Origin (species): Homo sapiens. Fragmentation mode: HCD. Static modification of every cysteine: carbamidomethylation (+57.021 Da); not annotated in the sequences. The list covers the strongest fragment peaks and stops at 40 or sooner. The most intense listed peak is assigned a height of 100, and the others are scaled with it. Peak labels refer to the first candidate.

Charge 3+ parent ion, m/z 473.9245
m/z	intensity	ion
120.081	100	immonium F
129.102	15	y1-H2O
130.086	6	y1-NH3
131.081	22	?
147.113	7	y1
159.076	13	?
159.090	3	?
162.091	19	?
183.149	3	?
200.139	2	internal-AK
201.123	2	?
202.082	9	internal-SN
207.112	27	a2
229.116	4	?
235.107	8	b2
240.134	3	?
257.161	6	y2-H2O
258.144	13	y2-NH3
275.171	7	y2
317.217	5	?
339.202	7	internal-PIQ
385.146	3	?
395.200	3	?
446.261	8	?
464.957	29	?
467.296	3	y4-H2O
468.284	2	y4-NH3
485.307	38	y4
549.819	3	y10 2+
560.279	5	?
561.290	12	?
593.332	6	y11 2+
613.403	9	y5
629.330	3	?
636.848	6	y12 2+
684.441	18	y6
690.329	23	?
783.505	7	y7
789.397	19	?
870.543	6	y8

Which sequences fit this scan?
- FSSNNSVAKPIQK | very high